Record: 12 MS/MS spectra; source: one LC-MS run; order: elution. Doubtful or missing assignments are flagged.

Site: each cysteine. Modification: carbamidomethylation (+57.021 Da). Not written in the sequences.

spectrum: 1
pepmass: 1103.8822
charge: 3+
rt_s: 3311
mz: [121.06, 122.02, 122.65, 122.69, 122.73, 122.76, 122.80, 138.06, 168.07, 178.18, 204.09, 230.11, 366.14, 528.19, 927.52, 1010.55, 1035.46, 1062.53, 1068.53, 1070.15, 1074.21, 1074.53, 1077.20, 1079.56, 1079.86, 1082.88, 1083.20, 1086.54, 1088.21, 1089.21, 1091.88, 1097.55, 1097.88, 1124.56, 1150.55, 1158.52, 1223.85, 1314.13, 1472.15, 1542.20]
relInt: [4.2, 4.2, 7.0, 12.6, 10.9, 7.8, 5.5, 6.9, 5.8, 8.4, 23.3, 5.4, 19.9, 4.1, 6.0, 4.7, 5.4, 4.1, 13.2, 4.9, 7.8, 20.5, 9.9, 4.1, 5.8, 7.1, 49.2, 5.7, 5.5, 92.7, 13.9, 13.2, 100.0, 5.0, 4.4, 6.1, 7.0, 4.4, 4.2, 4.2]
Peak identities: 927.52 = y8, 1150.55 = y22^2, 1314.13 = y25^2 +VEV, 1010.55 = b9, 1097.88 = parent-18^3
Call: EVINQVVEVGAPVTHKGDESGLAPTTEVKPR with an iron(III) ion in place of three protons (+52.911 Da); the site is not settled (30%)

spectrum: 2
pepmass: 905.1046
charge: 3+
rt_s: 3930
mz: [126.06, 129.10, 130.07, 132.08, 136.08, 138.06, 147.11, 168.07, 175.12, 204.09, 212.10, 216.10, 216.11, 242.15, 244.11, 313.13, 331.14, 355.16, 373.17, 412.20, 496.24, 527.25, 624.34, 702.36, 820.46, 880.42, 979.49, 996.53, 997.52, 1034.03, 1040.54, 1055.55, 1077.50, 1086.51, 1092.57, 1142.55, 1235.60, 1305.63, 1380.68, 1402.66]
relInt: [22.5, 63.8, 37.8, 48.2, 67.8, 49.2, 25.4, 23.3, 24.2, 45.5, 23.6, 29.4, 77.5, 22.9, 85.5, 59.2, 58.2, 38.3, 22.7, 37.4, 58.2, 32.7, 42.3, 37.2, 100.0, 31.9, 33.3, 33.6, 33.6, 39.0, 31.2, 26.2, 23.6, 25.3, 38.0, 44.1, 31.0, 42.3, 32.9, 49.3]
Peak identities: 147.11 = y1 +K, 496.24 = y4 +GYE, 624.34 = y5 +K, 820.46 = y7 +PV, 1040.54 = y9 +GY, 1380.68 = y12 +PNE, 1142.55 = y19^2, 1235.60 = y21^2 +SV, 244.11 = b2 +GW, 331.14 = b3 +S, 129.10 = y1-18, 1077.50 = y18-17^2, 313.13 = b3-18, 412.20 = b4-18, 216.11 = a2, 212.10 = internal PN, 242.15 = internal LQ, 136.08 = imm. Y
Call: GWSVLQADKYYPNEGYPVKGYEK, carrying a sodium ion in place of a proton (+21.982 Da) at an undetermined site (40%)

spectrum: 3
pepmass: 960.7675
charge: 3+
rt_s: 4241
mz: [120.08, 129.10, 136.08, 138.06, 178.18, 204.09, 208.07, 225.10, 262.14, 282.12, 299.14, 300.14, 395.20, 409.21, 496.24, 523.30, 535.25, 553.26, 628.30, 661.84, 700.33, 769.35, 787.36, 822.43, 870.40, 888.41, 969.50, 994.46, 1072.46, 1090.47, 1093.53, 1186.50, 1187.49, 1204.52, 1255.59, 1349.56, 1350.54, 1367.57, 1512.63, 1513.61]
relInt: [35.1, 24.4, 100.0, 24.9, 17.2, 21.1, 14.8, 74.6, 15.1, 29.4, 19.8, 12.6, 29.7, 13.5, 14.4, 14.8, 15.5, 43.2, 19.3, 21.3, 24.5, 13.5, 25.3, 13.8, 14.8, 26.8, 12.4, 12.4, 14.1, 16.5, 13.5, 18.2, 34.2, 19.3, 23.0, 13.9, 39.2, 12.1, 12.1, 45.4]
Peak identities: -
Call: unknown

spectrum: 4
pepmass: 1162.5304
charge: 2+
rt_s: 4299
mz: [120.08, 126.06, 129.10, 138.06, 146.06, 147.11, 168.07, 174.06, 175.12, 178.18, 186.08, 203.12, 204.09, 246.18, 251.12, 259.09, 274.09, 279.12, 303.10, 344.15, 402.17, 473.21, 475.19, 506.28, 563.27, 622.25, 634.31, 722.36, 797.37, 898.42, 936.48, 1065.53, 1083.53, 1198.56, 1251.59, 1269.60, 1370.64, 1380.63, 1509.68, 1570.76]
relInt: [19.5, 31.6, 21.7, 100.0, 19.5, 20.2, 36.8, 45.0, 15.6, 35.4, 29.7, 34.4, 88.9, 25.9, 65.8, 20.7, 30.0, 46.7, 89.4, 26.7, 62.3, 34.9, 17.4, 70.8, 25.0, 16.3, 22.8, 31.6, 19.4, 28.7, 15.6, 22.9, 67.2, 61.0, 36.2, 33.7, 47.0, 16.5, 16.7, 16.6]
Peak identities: 147.11 = y1 +K, 246.18 = y2 +V, 563.27 = y5 +SDD, 634.31 = y6 +A, 797.37 = y7 +Y, 898.42 = y8 +T, 1083.53 = y10 +GK, 1198.56 = y11 +N[Deamidated], 1269.60 = y12 +A, 1370.64 = y13 +T, 1570.76 = y15 +SI, 279.12 = b2 +FM, 622.25 = b5 +LDD, 129.10 = y1-18, 1251.59 = y12-18, 251.12 = a2, 344.15 = internal LDD, 475.19 = internal MLDD, 120.08 = imm. F
Call: FMLDDMSITAN[Deamidated]GKTYASDDVK via the M+1 peak (90%)

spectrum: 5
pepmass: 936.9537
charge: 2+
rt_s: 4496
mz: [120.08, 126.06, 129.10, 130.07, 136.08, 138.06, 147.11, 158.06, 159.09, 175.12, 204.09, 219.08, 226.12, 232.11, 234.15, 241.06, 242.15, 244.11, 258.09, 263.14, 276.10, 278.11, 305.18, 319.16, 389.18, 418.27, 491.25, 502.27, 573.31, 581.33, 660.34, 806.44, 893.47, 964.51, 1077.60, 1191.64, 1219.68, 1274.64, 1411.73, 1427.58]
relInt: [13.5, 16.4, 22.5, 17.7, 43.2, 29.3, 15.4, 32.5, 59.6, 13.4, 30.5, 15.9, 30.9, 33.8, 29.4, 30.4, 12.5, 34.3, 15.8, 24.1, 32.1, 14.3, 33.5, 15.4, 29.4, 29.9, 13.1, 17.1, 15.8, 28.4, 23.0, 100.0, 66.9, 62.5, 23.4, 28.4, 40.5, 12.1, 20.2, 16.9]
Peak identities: 147.11 = y1 +K, 234.15 = y2 +S, 305.18 = y3 +A, 418.27 = y4 +L, 581.33 = y5 +Y, 806.44 = y7 +PQ, 893.47 = y8 +S, 964.51 = y9 +A, 1077.60 = y10 +L, 1191.64 = y11 +N, 1411.73 = y13 +GY, 276.10 = b2 +GW[Dioxidation], 129.10 = y1-18, 258.09 = b2-18, 226.12 = internal PQ, 244.11 = internal WG, 278.11 = internal YN, 389.18 = internal PQY, 502.27 = internal PQYL, 573.31 = internal PQYLA, 660.34 = internal PQYLAS, 136.08 = imm. Y, 159.09 = imm. W
Call: GW[Dioxidation]WGYNLASPQYLASK (50%); alternatively GWW[Dioxidation]GYNLASPQYLASK (40%)
These differ only in where the modification sits.

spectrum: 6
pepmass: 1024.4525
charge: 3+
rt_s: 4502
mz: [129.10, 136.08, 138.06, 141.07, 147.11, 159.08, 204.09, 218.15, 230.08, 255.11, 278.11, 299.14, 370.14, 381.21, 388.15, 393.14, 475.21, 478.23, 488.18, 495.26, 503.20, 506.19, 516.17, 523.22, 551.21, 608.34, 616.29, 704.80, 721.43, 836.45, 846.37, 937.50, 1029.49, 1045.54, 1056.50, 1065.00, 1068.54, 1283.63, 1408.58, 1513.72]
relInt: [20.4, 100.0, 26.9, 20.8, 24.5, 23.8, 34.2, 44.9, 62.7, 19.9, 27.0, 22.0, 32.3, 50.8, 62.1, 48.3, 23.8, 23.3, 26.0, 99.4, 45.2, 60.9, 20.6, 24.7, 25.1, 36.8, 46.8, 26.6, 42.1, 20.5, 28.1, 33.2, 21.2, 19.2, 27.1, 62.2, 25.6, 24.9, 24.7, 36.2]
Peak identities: 147.11 = y1 +K, 218.15 = y2 +A, 381.21 = y3 +Y, 495.26 = y4 +N, 608.34 = y5 +I, 721.43 = y6 +L, 836.45 = y7 +D, 937.50 = y8 +T, 1068.54 = y9 +M, 1283.63 = y11 +SQ, 1513.72 = y13 +TE, 1065.00 = y19^2, 159.08 = b2 +GT, 388.15 = b4 +ND, 551.21 = b5 +Y, 129.10 = y1-18, 478.23 = y4-17, 1056.50 = y19-17^2, 141.07 = b2-18, 255.11 = b3-18, 370.14 = b4-18, 523.22 = a5, 230.08 = internal ND, 278.11 = internal YN, 393.14 = internal NDY, 503.20 = internal PNGN[Ammonia-loss]H, 616.29 = internal PNGN[Ammonia-loss]HL, 136.08 = imm. Y
Call: GTNDYYNDPNGN[Ammonia-loss]HLTESQMTDLINYAK (35%); alternatively GTNDYYNDPN[Ammonia-loss]GNHLTESQMTDLINYAK (35%)
These differ only in where the modification sits.

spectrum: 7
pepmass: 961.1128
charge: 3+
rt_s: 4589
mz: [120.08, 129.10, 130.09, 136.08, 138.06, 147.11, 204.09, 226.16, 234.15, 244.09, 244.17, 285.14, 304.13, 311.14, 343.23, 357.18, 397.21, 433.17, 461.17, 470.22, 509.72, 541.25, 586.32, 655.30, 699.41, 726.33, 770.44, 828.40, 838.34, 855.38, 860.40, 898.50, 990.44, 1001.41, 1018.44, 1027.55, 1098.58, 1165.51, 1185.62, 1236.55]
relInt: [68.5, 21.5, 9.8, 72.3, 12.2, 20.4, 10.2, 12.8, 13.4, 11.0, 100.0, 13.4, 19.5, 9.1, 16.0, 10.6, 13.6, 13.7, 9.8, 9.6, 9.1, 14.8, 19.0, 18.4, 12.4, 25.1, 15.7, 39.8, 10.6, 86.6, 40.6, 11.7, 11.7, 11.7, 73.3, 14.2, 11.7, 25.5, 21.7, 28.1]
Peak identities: 147.11 = y1 +K, 244.17 = y2 +P, 343.23 = y3 +V, 586.32 = y5 +NE, 699.41 = y6 +L, 770.44 = y7 +A, 898.50 = y8 +Q, 1027.55 = y9 +E, 1098.58 = y10 +A, 1185.62 = y11 +S, 285.14 = b2 +HF, 470.22 = b4 +AN, 541.25 = b5 +A, 655.30 = b6 +N, 726.33 = b7 +A, 855.38 = b8 +E, 1018.44 = b9 +Y, 509.72 = b9^2, 1165.51 = b10 +F, 1236.55 = b11 +A, 129.10 = y1-18, 130.09 = y1-17, 226.16 = y2-18, 838.34 = b8-17, 1001.41 = b9-17, 990.44 = a9, 244.09 = internal NE, 311.14 = internal YF, 357.18 = internal LNE, 461.17 = internal AD[Dehydrated]YE, 120.08 = imm. F, 136.08 = imm. Y
Call: HFANANAEYFAAD[Dehydrated]YESAEQALNEVPK (70%); alternatively HFANANAEYFAADYE[Dehydrated]SAEQALNEVPK (15%)
These differ only in where the modification sits.

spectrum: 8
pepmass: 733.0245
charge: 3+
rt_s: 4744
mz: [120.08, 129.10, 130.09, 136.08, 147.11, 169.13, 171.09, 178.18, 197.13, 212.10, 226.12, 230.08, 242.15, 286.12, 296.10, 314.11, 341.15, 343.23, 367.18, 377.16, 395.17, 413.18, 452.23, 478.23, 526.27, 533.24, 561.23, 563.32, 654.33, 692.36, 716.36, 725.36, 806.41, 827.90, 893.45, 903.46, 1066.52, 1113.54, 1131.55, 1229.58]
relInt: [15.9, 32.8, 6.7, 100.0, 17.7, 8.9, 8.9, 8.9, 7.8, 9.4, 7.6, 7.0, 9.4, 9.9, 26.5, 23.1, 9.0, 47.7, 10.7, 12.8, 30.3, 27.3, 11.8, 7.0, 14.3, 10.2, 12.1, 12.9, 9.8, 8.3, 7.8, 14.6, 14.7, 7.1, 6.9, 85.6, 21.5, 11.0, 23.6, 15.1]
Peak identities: -
Call: unknown

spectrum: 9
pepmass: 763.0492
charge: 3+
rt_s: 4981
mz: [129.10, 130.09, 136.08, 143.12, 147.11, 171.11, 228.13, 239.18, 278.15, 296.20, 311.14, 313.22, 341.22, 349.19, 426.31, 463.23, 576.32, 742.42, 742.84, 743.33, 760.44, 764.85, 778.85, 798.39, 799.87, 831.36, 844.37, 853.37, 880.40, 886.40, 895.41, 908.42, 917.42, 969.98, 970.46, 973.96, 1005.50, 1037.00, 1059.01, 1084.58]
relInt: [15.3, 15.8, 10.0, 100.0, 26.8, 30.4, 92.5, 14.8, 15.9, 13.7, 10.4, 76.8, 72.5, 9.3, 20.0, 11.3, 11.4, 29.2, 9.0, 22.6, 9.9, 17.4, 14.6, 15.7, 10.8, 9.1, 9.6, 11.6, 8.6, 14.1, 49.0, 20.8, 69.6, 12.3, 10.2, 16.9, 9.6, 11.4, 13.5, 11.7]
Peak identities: 147.11 = y1 +K, 278.15 = y2 +M, 349.19 = y3 +A, 463.23 = y4 +N, 576.32 = y5 +L, 760.44 = y7 +AI, 917.42 = y17^2, 973.96 = y18^2 +I, 1059.01 = y20^2 +GL, 171.11 = b2 +GI, 228.13 = b3 +G, 341.22 = b4 +L, 799.87 = b16^2, 969.98 = b19^2 +ILN, 1005.50 = b20^2 +A, 129.10 = y1-18, 130.09 = y1-17, 895.41 = y8-18, 908.42 = y17-18^2, 143.12 = a2, 313.22 = a4
Call: GIGLIPTVNSPGHMDAILNAMK with a calcium ion in place of two protons (+37.947 Da); the site is not settled (90%)

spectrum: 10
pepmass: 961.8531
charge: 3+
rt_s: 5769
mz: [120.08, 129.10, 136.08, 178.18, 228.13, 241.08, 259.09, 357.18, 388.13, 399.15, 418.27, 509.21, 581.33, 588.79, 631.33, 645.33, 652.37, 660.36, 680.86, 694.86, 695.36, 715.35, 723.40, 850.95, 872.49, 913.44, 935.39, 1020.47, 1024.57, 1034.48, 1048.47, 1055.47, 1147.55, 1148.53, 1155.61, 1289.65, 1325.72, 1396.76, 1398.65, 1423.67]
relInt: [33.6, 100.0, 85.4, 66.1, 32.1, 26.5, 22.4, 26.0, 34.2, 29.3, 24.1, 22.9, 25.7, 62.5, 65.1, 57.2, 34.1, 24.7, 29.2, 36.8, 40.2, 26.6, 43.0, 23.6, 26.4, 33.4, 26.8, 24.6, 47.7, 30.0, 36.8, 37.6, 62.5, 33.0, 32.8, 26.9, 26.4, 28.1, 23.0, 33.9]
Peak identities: 418.27 = y4, 581.33 = y5 +Y, 652.37 = y6 +A, 723.40 = y7 +A, 1024.57 = y10 +STL, 1155.61 = y11 +M, 1325.72 = y13 +GL, 1396.76 = y14 +A, 588.79 = b12^2, 1289.65 = b13 +L, 645.33 = b13^2, 694.86 = b14^2 +V, 129.10 = y1-18, 228.13 = internal VAG, 136.08 = imm. Y, 695.36 = b14^2+i
Call: KLPETGTHD[Dehydrated]SAGLVVAGLMSTLAAYGLTK (15%); alternatively KLPET[Dehydrated]GTHDSAGLVVAGLMSTLAAYGLTK (5%); alternatively KLPETGT[Dehydrated]HDSAGLVVAGLMSTLAAYGLTK (5%); alternatively KLPETGTHDS[Dehydrated]AGLVVAGLMSTLAAYGLTK (5%)
These differ only in where the modification sits.

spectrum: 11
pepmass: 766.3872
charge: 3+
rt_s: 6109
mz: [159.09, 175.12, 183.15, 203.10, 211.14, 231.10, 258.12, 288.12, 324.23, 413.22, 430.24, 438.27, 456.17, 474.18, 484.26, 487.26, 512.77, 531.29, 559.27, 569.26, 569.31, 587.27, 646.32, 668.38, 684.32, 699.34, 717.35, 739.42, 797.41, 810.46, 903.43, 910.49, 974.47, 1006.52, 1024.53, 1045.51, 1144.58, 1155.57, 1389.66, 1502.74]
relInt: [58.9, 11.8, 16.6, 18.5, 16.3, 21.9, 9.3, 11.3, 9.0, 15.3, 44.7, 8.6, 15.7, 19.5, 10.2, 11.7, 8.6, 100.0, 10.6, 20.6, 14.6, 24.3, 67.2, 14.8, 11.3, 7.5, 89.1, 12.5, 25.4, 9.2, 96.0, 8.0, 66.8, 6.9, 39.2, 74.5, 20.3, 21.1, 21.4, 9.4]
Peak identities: -
Call: none found

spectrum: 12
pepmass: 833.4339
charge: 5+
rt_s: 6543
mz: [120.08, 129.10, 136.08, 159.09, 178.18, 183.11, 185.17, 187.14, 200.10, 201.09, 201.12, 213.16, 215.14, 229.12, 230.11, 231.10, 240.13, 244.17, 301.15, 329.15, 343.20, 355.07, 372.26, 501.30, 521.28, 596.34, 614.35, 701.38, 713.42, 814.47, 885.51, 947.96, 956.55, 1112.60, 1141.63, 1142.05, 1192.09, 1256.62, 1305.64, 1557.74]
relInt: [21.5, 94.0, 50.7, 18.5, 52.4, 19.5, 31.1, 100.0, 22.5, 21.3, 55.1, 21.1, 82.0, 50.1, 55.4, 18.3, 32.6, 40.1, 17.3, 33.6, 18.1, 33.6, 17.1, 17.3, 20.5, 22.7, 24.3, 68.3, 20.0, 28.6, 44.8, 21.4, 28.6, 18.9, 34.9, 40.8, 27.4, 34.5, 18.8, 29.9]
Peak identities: 244.17 = y2 +PK, 372.26 = y3 +K, 501.30 = y4 +E, 701.38 = y6 +AE, 814.47 = y7 +I, 885.51 = y8 +A, 956.55 = y9 +A, 1141.63 = y11 +GQ, 1557.74 = y15, 947.96 = y18^2 +THV, 1142.05 = y22^2, 1305.64 = y25^2 +VEV, 215.14 = b2 +TL, 614.35 = b6, 713.42 = b7 +V, 1112.60 = b11, 129.10 = y1-18, 596.34 = b6-18, 187.14 = a2, 183.11 = internal VT-18, 185.17 = internal LV-28, 200.10 = internal AQ, 201.09 = internal EA, 201.12 = internal VT, 213.16 = internal LV, 229.12 = internal VE, 230.11 = internal TQ, 301.15 = internal VNS, 329.15 = internal AQE, 343.20 = internal TQI
Call: TLVNSVVAQEAVTQIVEVGTMVTHVGDEN[Deamidated]GQAAIAEEKPK (85%)

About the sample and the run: Digest: trypsin. Fragmentation: HCD; instrument: Orbitrap Fusion Lumos.